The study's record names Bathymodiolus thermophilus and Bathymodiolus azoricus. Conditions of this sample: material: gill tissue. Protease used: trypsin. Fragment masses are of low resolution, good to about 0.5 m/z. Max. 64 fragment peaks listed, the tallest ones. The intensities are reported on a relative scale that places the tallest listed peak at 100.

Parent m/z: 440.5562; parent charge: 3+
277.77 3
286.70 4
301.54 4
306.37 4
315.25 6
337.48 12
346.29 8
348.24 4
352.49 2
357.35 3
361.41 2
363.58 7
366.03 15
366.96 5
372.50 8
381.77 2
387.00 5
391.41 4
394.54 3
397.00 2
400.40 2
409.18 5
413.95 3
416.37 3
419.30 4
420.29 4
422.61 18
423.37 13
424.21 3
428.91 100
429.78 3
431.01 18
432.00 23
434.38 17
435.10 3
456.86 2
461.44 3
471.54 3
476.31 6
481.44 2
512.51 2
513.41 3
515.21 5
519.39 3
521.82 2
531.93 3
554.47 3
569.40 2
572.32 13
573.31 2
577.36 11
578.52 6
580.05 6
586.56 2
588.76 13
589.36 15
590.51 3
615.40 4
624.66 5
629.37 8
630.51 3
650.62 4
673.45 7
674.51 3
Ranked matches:
1. SRVDGGGNTDTLK (high)
Mods: none | Formula: C52H90N18O22 | Error: -0.7 ppm | Bonds covered: 6 of 12 | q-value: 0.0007 | Neutral mass: 1318.647 Da
Assignments: 346.29 is y(6)^2, 372.50 is b(8)^2, 422.61 is b(9)^2 or y(9)-H2O^2, 432.00 is y(9)^2, 476.31 is y(4), 515.21 is b(5), 572.32 is b(6), 573.31 is b(6) iso1, 577.36 is y(5), 629.37 is b(7), 630.51 is b(7) iso1